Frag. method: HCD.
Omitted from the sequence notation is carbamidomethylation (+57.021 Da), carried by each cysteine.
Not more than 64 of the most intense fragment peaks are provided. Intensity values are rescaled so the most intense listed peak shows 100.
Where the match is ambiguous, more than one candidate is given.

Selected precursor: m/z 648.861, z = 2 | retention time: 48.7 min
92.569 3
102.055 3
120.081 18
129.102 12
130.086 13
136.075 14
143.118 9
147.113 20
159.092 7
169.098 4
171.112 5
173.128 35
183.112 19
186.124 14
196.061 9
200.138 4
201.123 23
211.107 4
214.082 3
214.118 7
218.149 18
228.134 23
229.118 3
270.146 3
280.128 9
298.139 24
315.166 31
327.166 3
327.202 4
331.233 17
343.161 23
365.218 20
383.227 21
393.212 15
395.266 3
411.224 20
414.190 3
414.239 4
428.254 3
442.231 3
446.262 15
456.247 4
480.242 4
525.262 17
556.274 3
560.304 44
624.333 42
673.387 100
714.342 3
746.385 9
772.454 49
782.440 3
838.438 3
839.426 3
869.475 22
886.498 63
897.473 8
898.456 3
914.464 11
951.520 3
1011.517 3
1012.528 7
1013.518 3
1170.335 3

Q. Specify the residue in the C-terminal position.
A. Lysine, K.

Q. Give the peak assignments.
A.
mz,ion
147.113,y1+ +K
218.149,y2+ +A
331.233,y3+ +L
446.262,y4+ +D
560.304,y5+ +N
673.387,y6+ +L
772.454,y7+ +V
886.498,y8+ +N
211.107,b2+ +[Gln->pyro-Glu]-QV
298.139,b3+ +S
411.224,b4+ +L
525.262,b5+ +N
624.333,b6+ +V
129.102,y1-H2O+
130.086,y1-NH3+
200.138,y2-H2O+
201.123,y2-NH3+
428.254,y4-H2O+
869.475,y8-NH3+
280.128,b3-H2O+
393.212,b4-H2O+
183.112,a2+
270.146,a3+
383.227,a4+
186.124,NV-CO internal
214.118,NV internal
228.134,LN internal
229.118,DL internal
315.166,SLN internal
327.202,LNV internal
343.161,LND internal
442.231,VLND internal
456.247,LNDL internal

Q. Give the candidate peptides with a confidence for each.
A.
1. [Gln->pyro-Glu]-QVSLNVLNDLAK: 99%